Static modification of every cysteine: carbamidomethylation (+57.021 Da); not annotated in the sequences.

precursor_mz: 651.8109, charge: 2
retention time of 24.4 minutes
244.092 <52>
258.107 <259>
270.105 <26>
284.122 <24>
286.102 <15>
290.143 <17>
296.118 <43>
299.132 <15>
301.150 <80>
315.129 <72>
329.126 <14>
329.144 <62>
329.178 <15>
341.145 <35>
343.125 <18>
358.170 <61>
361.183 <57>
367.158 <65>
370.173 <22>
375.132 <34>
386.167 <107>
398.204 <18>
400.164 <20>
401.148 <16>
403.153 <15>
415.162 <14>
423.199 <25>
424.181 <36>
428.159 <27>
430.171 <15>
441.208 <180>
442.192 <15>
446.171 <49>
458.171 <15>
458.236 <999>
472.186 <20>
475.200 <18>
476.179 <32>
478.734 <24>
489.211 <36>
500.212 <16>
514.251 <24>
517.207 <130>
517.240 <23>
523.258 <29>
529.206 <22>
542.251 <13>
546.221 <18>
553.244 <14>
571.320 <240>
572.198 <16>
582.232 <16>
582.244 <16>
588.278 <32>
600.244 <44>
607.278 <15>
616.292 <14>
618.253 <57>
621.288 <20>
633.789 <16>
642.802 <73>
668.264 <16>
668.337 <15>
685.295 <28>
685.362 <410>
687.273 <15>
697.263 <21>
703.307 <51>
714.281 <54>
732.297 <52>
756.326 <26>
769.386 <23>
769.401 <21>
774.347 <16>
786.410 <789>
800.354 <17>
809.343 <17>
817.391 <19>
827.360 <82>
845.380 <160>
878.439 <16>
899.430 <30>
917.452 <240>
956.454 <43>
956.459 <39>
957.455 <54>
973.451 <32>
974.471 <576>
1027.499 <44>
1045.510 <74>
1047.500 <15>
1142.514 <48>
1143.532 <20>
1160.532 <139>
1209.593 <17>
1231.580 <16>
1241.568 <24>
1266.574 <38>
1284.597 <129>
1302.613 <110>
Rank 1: AADAGMTNLPADR [0.99]
Modifications: none
Formula: C52H87N17O20S
Theoretical neutral mass: 1301.6034 Da
Precursor mass error: +3.0 ppm
Share of listed intensity explained: 79%
Bond coverage: 11 of 12
Organism: Caulobacter vibrioides
Ion assignments: internal DAG 244.092 | b3 258.107 | internal PAD 284.122 | y2 290.143 | a4 301.150 | internal ADAG 315.129 | b4 329.144 | a5 358.170 | y3 361.183 | internal DAGM 375.132 | b5 386.167 | y4-NH3 441.208 | y4 458.236 | y9-H2O++ 478.734 | a6 489.211 | y10-H2O++ 514.251 | b6 517.207 | y10++ 523.258 | y5 571.320 | b7-H2O 600.244 | y12-H2O++ 607.278 | y12++ 616.292 | b7 618.253 | parent-H2O++ 642.802 | y6-NH3 668.337 | y6 685.362 | b8-H2O 714.281 | b8 732.297 | y7-NH3 769.386 | y7 786.410 | a9 817.391 | b9 845.380 | y8 917.452 | y9-H2O 956.459 | y9-NH3 957.455 | y9 974.471 | y10-H2O 1027.499 | y10 1045.510 | y11-H2O 1142.514 | y11 1160.532 | y12 1231.580 | parent 1302.613

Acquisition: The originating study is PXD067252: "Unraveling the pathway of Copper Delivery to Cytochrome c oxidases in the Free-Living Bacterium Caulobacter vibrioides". The sample under study is from Caulobacter vibrioides NA1000. The sample: strain: NA1000; material: whole cells. The enzyme used for digestion was trypsin. Acquisition was done on timsTOF Pro.